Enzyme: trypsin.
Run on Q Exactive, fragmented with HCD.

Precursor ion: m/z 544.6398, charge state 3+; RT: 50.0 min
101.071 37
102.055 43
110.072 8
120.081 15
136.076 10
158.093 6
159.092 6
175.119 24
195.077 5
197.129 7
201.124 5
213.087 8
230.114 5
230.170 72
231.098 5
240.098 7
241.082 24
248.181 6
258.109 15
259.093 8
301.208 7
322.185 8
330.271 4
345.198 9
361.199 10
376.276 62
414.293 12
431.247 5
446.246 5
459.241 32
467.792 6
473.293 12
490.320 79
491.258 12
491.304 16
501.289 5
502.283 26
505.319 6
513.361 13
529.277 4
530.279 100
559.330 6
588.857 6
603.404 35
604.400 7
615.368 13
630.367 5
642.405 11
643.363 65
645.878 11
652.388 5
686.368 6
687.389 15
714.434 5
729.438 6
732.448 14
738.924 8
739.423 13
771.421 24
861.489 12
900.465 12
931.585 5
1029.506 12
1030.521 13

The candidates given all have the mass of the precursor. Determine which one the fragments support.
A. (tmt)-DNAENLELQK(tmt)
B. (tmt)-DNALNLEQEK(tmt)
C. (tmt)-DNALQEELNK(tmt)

(tmt)-DNALQEELNK(tmt), labeled C.

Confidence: 99%
Marked peaks:
376.28  y1
490.32  y2
603.40  y3
732.45  y4
861.49  y5
431.25  y5 2+
345.20  b1
459.24  b2
530.28  b3
643.36  b4
771.42  b5
900.47  b6
1029.51  b7
473.29  y2-NH3
714.43  y4-H2O
502.28  a3
615.37  a4
230.11  internal QE-CO
231.10  internal EE-CO
240.10  internal QE-H2O
241.08  internal EE-H2O
258.11  internal QE
259.09  internal EE
101.07  imm Q
102.06  imm E
230.17  cleaved tag